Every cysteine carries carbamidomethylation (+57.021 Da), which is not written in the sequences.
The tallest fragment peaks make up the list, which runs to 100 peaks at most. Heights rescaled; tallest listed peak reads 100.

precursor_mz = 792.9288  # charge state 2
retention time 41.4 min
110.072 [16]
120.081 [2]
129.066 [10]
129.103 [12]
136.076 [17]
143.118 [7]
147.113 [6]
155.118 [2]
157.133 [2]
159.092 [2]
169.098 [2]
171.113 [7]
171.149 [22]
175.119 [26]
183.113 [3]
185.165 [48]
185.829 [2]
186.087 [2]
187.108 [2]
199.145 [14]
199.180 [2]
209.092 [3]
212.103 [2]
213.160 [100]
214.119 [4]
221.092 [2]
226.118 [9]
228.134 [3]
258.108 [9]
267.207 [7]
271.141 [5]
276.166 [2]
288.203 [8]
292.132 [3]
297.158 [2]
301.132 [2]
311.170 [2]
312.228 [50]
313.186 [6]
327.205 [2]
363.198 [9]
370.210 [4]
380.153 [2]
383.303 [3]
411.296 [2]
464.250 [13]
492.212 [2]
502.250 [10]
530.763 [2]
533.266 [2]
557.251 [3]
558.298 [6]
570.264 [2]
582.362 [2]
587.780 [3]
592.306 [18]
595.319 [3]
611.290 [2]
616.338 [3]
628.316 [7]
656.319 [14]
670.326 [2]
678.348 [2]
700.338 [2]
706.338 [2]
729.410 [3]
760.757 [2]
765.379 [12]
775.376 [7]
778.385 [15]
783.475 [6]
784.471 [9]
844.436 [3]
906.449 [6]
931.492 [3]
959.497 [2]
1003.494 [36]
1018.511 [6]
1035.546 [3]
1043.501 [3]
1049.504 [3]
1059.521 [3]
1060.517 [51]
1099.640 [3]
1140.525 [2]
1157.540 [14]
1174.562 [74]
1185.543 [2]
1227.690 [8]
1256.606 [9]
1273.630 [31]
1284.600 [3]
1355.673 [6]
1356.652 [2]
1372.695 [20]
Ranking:
1. IVVVNGPQWQTSTR: confident
Modified residues: none | Formula: C70H113N21O21 | Theoretical neutral mass: 1583.8420 Da | Matched intensity: 70% | Cleavages seen: 12 of 13 | Protein's organism: Frankia alni | Measured neutral mass: 1583.843 Da | Order taken from the database: I1-V2
Matched peaks:
175.119 → y1
276.166 → y2
363.198 → y3
464.250 → y4
592.306 → y5
778.385 → y6
906.449 → y7
1003.494 → y8
502.250 → y8^2
1060.517 → y9
530.763 → y9^2
1174.562 → y10
587.780 → y10^2
1273.630 → y11
1372.695 → y12
213.160 → b2
312.228 → b3
411.296 → b4
582.362 → b6
1043.501 → y9-17
1157.540 → y10-17
1256.606 → y11-17
628.316 → y11-18^2
1355.673 → y12-17
678.348 → y12-17^2
185.165 → a2
383.303 → a4
171.149 → internal VV-28
199.145 → internal VV
214.119 → internal VN
226.118 → internal PQ
271.141 → internal VNG
313.186 → internal VVN
370.210 → internal VVNG
159.092 → immonium W

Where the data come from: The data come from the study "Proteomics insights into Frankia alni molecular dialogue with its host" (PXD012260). The sample was obtained from Frankia alni ACN14a. Recorded for this sample: strain: ACN14a. The peptides result from digestion with trypsin. Data acquired on Q Exactive.